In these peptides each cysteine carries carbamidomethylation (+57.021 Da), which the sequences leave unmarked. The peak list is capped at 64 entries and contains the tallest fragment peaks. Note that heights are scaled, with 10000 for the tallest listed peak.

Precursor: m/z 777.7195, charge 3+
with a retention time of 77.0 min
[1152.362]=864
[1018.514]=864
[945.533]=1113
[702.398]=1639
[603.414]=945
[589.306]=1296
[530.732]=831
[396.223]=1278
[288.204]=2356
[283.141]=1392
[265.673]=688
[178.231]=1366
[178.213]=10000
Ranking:
- GPQLVCTGSDDGTVK[GG]LWDIR, probable
Modifications: a diglycine remnant of ubiquitin on K15
Chemical formula: C99H159N29O34S
Mass error: +1.8 ppm
Share of listed intensity explained: 32%
Bond coverage: 5 of 19
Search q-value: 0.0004
Protein: U5 small nuclear ribonucleoprotein 40 kDa protein (SNRNP40, Q96DI7)
Organism: Homo sapiens
Neutral mass: 2330.137 Da
Order taken from the database: G1-Q3, V5-K15, W17-D18, I19-R20
Marked peaks: 283.141 = b3, 288.204 = y2, 396.223 = b4, 589.306 = y4, 702.398 = y5

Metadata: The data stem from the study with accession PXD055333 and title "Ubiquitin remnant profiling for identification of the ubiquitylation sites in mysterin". Material from Homo sapiens was analysed. Recorded for this sample: strain: HEK293T; material: cells; extract: K-ε-GG ubiquitin remnant peptide enrichment. Protein cleavage by trypsin. Spectra were recorded on Orbitrap Fusion Lumos using HCD fragmentation.